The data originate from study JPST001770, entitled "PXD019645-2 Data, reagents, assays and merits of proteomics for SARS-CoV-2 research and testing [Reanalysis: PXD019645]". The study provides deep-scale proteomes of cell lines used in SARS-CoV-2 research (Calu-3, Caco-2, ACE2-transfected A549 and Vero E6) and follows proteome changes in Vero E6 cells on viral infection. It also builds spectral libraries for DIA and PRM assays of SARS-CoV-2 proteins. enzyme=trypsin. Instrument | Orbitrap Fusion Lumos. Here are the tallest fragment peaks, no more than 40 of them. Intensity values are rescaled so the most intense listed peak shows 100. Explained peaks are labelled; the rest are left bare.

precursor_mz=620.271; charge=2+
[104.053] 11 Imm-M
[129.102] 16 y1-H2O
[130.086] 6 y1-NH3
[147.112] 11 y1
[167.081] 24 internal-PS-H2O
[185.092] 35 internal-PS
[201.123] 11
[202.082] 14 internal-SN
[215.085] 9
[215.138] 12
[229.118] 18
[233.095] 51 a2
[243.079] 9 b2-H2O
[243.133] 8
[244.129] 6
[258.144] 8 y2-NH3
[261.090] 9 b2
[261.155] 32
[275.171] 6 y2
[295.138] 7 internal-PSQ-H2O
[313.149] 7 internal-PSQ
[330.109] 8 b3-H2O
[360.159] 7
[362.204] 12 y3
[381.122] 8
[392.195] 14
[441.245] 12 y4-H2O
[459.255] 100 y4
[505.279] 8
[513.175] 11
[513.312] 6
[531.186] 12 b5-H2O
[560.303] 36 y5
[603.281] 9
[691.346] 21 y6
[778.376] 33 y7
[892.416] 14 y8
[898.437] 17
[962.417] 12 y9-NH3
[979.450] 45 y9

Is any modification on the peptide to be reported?
No.

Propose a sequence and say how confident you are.
EMSNSMTPSQK
Probability: 99%

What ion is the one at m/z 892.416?
m/z 892.416 = y8; the last 8 residues (NSMTPSQK), charge 1+.